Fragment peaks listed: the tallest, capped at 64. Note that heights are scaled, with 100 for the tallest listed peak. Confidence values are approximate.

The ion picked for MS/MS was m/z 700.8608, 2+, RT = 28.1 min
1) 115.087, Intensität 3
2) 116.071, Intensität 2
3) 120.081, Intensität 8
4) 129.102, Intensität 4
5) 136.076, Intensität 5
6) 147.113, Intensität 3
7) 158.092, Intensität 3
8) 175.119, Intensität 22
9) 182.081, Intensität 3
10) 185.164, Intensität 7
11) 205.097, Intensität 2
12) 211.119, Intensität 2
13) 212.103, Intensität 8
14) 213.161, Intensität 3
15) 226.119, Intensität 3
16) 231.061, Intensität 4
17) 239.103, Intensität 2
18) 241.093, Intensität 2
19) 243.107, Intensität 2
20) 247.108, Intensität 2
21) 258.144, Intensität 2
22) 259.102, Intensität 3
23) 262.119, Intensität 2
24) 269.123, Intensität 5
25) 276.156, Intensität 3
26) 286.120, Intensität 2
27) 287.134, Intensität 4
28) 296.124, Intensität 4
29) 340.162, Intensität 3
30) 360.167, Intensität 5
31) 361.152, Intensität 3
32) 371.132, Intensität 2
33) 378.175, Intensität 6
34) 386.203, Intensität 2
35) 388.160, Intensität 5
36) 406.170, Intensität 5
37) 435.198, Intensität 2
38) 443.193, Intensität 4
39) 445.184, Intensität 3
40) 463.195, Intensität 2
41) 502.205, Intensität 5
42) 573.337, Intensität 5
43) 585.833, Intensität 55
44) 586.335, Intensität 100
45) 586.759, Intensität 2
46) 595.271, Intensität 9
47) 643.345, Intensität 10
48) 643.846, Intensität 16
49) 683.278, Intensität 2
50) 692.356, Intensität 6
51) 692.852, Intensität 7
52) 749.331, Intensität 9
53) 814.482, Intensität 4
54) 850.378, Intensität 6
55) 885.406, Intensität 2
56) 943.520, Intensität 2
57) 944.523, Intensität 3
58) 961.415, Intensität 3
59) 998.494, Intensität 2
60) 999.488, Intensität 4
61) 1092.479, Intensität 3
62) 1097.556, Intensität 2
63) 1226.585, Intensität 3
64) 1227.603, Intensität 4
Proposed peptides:
- DDAREQLGIVER (near certain, 99%)
Modifications: none | Formula: C57H97N19O22 | Precursor error: +1.1 ppm | Bond coverage: 9 of 11 | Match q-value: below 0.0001 | Protein: Myosin heavy chain, muscle-like (LOC103512418, A0A3Q0IZQ4) | Location: 932-943 | Organism: Diaphorina citri | Observed mass: 1399.707 Da
Explained peaks:
* 175.12 = y1+
* 573.34 = y5+
* 814.48 = y7+
* 943.52 = y8+
* 585.83 = y10++
* 643.35 = y11++
* 231.06 = b2+
* 885.41 = b8+
* 998.49 = b9+
* 1097.56 = b10+
* 158.09 = y1-NH3+
* 287.13 = y2-NH3+
* 386.20 = y3-NH3+

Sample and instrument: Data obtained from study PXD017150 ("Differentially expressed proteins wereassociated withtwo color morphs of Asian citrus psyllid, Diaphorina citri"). The specimen is from Diaphorina citri. Digestion of the proteins employed trypsin. Analysis was carried out on Q Exactive.